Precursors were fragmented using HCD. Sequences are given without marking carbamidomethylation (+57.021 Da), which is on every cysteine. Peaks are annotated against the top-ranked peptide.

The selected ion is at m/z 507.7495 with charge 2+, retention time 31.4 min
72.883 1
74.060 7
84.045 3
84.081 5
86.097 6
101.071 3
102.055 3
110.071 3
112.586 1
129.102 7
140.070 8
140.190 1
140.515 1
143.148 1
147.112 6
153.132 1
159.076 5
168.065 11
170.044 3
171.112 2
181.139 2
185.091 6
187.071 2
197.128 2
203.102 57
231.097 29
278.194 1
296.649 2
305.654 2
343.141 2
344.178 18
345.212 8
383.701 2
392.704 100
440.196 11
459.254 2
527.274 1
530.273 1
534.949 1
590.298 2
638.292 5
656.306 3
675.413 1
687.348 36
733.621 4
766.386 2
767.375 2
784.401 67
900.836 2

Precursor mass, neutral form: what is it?
It is 1013.484 Da, since (m/z − 1.00728) × 2 gives that value.

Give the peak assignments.
147.11 [y1 +K] | 345.21 [y3 +PT] | 459.25 [y4 +N] | 590.30 [y5 +M] | 687.35 [y6 +P] | 344.18 [y6(2+)] | 784.40 [y7 +P] | 392.70 [y7(2+)] | 231.10 [b2 +TE] | 129.10 [y1-18] | 766.39 [y7-18] | 767.38 [y7-17] | 383.70 [y7-18(2+)] | 74.06 [a1] | 203.10 [a2] | 343.14 [PMN internal] | 440.20 [PPMN internal] | 638.29 [PPMNPT internal] | 84.05 [E-18 immonium] | 84.08 [K-17 immonium] | 102.06 [E immonium]

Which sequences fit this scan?
TEPPMNPTK [almost certain, 99%]

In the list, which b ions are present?
b2.